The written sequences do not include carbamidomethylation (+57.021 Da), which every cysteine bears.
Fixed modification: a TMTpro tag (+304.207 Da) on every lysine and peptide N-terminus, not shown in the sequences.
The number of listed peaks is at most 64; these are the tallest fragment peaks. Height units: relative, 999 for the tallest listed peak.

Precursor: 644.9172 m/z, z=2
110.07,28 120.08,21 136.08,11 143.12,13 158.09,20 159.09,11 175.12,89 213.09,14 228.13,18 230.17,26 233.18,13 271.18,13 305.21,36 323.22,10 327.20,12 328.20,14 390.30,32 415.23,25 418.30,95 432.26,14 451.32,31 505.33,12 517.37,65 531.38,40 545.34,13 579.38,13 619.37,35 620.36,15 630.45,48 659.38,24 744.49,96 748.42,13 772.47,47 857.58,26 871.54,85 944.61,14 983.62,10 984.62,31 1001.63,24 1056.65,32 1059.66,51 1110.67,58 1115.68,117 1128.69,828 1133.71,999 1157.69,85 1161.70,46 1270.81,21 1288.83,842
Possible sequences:
1) LVINISGLR (99%)
Modified residues: only the fixed ones; Elemental formula: C52[13C]7H106N14[15N]2O15; Monoisotopic mass: 1287.8199 Da; Precursor error: -0.0 ppm; Backbone bonds with an ion: 8 of 8; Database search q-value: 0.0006; Source protein: Potassium voltage-gated channel subfamily A member 6 (Kcna6, P17659); Location: 43-51
Fragment annotation: 158.09 y1-NH3, 175.12 y1, 271.18 y2-NH3, 305.21 tag ion, 328.20 y3-NH3, 390.30 a1, 415.23 y4-NH3, 418.30 b1, 432.26 y4, 517.37 b2, 545.34 y5, 630.45 b3, 659.38 y6, 744.49 b4, 772.47 y7, 857.58 b5, 871.54 y8, 944.61 b6, 983.62 b7-H2O, 1001.63 b7, 1288.83 p

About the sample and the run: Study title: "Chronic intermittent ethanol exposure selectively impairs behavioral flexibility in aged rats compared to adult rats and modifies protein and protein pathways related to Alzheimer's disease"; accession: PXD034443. The sample analysed here came from Rattus norvegicus. The sample: material: hippocampus; time: young adult (8 weeks old at start); tmt mix: ethanol gavage and water gavage rats; fraction: 22. Peptides were generated by digestion with trypsin. Acquired on Q Exactive HF.